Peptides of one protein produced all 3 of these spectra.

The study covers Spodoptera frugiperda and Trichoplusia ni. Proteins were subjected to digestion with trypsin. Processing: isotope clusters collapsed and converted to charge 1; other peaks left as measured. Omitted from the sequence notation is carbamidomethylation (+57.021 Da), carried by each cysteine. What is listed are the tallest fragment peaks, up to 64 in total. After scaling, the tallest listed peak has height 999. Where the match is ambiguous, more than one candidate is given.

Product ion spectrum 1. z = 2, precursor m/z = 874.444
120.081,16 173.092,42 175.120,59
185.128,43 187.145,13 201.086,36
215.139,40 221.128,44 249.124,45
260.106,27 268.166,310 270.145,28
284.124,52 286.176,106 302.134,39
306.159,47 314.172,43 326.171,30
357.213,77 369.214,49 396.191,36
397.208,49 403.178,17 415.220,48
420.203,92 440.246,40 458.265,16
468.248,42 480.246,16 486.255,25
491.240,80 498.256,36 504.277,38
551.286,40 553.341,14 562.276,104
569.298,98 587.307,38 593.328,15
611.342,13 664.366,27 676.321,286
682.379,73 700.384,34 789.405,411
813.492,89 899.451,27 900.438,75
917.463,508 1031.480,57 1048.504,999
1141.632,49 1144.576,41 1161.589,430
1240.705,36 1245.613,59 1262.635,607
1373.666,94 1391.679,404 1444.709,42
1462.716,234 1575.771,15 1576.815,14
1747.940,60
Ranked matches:
1. ATLAETLMQLNAANMR (confidence 0.99)
Ions assigned: 173.092: b2, 175.120: y1, 185.128: int LA, 187.145: int TL-CO, 201.086: int AE, 215.139: int TL, 260.106: int MQ, 268.166: b3-H2O, 284.124: int AET-H2O, 286.176: b3, 302.134: int AET, 306.159: y2, 314.172: int LAE, 357.213: b4, 403.178: y3-NH3, 415.220: int TLAE, 420.203: y3, 468.248: b5-H2O, 486.255: b5, 491.240: y4, 562.276: y5, 569.298: b6-H2O, 587.307: b6, 676.321: y6, 682.379: b7-H2O, 700.384: b7, 789.405: y7, 900.438: y8-NH3, 917.463: y8, 1031.480: y9-NH3, 1048.504: y9, 1161.589: y10, 1245.613: y11-NH3, 1262.635: y11, 1373.666: y12-H2O, 1391.679: y12, 1444.709: y13-H2O, 1462.716: y13

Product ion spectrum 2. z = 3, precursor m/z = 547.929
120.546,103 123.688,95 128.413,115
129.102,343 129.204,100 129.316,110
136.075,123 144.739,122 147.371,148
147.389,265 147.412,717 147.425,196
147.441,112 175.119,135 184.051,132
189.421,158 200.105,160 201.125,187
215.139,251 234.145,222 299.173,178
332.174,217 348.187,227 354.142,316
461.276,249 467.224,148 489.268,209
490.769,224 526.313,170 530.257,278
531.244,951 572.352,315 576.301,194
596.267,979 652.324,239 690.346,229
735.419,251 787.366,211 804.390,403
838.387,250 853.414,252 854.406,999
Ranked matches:
1. SEHLELENNDLNSK (confidence 0.99)
Ions assigned: 129.102: y1-H2O, 234.145: y2, 348.187: y3, 354.142: b3, 461.276: y4, 467.224: b4, 576.301: y5, 596.267: b5, 690.346: y6, 787.366: y7-NH3, 804.390: y7, 838.387: b7

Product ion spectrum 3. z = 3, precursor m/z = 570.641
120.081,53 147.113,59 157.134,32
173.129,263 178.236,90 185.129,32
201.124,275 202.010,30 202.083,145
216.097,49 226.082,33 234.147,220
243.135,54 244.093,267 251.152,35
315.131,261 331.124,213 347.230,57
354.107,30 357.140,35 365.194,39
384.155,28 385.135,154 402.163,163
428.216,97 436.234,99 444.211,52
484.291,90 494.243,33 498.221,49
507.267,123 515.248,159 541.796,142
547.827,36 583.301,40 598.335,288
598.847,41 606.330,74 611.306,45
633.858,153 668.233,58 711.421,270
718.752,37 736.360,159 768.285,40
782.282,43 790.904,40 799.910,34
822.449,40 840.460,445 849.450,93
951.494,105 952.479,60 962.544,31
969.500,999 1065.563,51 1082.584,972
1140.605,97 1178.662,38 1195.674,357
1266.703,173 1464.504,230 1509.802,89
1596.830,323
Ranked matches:
1. LSNEALLEELNHISK (confidence 0.99)
Ions assigned: 147.113: y1, 157.134: int AL-CO, 173.129: a2, 185.129: int AL, 201.124: b2, 202.083: int SN, 216.097: int NE-CO, 226.082: int NE-H2O, 234.147: y2, 243.135: int LE, 244.093: int NE, 251.152: int HI, 315.131: int NEA, 331.124: int SNE, 347.230: y3, 365.194: int LNH, 402.163: int SNEA, 428.216: int NEAL, 444.211: b4, 484.291: y4, 498.221: b5-NH3, 515.248: b5, 541.796: y9 2+, 598.335: y5, 611.306: b6-NH3, 633.858: y11 2+, 711.421: y6, 822.449: y7-H2O, 840.460: y7, 951.494: y8-H2O, 952.479: y8-NH3, 969.500: y8, 1065.563: y9-NH3, 1082.584: y9, 1178.662: y10-NH3, 1195.674: y10, 1266.703: y11, 1509.802: y13, 1596.830: y14

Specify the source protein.
Centrosomin isoform X1 (LOC113501081, A0A7E5WBV2, Trichoplusia ni).

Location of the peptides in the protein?
LSNEALLEELNHISK (436-450), SEHLELENNDLNSK (452-465), ATLAETLMQLNAANMR (673-688).

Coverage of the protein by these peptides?
45 of 718 residues covered (6%).